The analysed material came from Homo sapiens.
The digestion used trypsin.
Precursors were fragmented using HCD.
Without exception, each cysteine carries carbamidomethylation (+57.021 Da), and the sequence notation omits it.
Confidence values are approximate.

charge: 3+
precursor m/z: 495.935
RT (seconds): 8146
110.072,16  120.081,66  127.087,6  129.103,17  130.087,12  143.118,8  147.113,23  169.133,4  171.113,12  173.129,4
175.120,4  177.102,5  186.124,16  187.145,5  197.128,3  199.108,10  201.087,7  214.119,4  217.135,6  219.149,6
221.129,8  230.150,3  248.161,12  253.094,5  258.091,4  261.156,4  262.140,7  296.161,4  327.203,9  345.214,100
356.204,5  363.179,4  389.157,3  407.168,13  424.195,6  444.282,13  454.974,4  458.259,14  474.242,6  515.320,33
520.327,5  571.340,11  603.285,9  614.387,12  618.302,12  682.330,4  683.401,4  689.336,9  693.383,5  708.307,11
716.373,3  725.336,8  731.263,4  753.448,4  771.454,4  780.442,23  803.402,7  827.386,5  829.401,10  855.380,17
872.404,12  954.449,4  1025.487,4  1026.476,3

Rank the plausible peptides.
(+43.01)-KDHPFGFVAVPTK [secure]

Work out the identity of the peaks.
110.072	imm(H)
120.081	imm(F)
129.103	y1-H2O
130.087	y1-NH3
143.118	internal VA-CO
147.113	y1
169.133	internal VP-CO
171.113	internal VA
197.128	internal VP
199.108	internal PT
230.150	y2-H2O
248.161	y2
253.094	internal DH
327.203	y3-H2O
345.214	y3
407.168	b3-NH3
424.195	b3
444.282	y4
515.320	y5
614.387	y6
708.307	b6-NH3
725.336	b6
855.380	b7-NH3
872.404	b7
954.449	b8-NH3
1025.487	b9-NH3

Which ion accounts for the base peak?
Ion y3 is the peak at m/z 345.214: the last 3 residues (PTK), charge 1+.

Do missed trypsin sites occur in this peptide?
1, after K1.